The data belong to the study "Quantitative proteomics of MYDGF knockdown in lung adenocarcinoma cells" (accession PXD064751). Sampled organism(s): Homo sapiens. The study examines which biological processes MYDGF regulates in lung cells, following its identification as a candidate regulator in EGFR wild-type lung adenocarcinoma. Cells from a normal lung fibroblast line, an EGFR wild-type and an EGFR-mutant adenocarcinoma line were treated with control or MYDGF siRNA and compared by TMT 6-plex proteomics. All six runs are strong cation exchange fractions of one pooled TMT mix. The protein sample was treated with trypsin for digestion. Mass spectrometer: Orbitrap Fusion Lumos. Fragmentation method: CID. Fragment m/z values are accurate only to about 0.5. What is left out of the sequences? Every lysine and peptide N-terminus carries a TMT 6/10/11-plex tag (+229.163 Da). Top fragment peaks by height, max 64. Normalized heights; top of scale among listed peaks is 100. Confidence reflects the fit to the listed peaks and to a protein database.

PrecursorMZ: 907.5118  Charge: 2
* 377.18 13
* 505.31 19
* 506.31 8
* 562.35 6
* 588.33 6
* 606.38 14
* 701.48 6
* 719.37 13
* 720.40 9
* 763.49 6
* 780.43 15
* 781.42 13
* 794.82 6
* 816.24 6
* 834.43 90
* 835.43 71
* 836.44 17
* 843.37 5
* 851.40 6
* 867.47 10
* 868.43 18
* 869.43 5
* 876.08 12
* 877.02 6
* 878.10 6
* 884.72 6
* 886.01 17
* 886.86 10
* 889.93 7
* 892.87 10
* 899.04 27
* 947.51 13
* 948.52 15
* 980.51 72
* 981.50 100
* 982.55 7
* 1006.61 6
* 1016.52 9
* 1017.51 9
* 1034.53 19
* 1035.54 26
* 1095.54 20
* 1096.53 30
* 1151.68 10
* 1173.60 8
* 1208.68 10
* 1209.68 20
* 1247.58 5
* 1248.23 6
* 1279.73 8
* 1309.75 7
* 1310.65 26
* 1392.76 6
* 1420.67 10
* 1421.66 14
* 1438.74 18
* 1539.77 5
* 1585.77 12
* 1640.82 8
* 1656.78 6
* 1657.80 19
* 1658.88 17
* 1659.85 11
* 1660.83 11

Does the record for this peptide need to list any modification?
No, nothing to report.

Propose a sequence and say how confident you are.
FQTIDLSPFLFTR (prob. 99%)

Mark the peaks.
b1 at 377.18, b2 at 505.31, b2 isotope at 506.31, b3-H2O at 588.33, b3 at 606.38, b4-H2O at 701.48, b4 at 719.37, y6-NH3 at 763.49, y6 at 780.43, b5 at 834.43, y7 at 867.47, b6 at 947.51, y8 at 980.51, a7 at 1006.61, b7-H2O at 1016.52, b7 at 1034.53, y9 at 1095.54, y10 at 1208.68, y11 at 1309.75, y12-NH3 at 1420.67